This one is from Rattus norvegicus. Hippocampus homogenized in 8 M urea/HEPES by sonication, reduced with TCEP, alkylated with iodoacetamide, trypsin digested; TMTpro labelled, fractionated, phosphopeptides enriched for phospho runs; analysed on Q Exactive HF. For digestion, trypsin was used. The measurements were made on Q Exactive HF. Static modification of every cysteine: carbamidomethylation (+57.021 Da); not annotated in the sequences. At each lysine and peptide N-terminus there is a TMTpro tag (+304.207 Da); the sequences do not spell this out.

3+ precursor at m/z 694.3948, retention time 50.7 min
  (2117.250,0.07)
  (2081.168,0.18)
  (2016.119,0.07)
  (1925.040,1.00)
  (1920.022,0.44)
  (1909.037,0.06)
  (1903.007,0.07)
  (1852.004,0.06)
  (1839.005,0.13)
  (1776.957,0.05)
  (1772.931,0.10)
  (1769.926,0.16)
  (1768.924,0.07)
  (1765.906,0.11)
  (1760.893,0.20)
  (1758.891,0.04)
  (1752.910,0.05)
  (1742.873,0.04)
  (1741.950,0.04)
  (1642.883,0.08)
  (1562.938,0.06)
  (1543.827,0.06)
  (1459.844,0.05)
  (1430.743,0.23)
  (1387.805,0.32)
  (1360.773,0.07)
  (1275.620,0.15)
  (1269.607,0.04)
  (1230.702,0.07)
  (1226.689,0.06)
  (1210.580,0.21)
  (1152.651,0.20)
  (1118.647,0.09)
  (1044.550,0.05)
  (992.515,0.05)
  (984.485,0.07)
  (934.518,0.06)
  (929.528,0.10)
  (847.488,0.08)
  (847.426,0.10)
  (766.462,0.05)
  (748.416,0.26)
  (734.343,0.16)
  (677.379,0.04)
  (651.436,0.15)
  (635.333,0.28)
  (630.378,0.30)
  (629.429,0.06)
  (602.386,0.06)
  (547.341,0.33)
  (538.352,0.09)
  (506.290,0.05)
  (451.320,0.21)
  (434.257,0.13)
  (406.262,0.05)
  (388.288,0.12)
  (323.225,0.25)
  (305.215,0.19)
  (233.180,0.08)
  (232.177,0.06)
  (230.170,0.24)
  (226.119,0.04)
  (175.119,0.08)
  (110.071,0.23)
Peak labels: 451.32 -> y1 | 538.35 -> y2 | 651.44 -> y3 | 766.46 -> y4 | 929.53 -> y5 | 1044.55 -> y6 | 1152.65 -> b5 | 1430.74 -> b7 | 1543.83 -> b8 | 2081.17 -> prec | 305.22 -> whole tag
Suggested sequence: GNKEDYDLSK (probable, 90%)
Modifications: only the fixed ones | Precursor error: +0.2 ppm | Bond coverage: 6 of 9 | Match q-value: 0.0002 | Protein's organism: Rattus norvegicus